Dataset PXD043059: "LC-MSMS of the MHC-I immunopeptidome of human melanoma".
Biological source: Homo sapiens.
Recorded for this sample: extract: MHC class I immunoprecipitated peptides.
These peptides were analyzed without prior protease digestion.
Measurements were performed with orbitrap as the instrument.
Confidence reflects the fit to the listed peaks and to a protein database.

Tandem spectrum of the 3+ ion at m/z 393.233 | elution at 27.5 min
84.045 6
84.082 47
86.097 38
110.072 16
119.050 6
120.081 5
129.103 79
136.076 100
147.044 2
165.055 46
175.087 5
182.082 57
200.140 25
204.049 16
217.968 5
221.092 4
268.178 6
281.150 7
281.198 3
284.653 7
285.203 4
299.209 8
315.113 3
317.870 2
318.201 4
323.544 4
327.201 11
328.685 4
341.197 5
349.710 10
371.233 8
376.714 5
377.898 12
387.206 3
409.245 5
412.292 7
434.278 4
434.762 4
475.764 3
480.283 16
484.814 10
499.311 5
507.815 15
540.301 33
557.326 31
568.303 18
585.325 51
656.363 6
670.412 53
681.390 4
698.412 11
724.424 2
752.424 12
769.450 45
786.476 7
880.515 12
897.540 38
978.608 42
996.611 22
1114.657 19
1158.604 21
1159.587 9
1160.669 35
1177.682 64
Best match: KRYHIAKVY
P(correct): 0.99
Lower-ranked matches: none
Modified residues: none; Formula: C56H88N16O12; Matched intensity: 63%; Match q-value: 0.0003; Protein: Histidine--tRNA ligase, cytoplasmic (HARS1, P12081); Protein positions: 148-156; Precursor neutral mass: 1176.677 Da
Ion assignments: {"Imm-Y": 136.076, "parent": 1177.682, "y1": 182.082, "a5": 670.412, "b4": 585.325, "Imm-K-NH3": 84.082, "b6": 769.450, "b8-H2O": 978.608, "b7": 897.540, "Imm-L/I": 86.097, "AK internal": 200.140, "b8": 996.611, "b4-NH3": 568.303, "y4": 480.283, "Imm-H": 110.072, "b7-NH3": 880.515, "b6-NH3": 752.424, "b5": 698.412, "b5++": 349.710, "AKV internal": 299.209, "IAKV internal": 412.292, "y2": 281.150, "b4-NH3++": 284.653, "b2-NH3": 268.178, "b6-NH3++": 376.714, "b5-NH3++": 341.197, "y3": 409.245, "b2": 285.203, "b5-NH3": 681.390}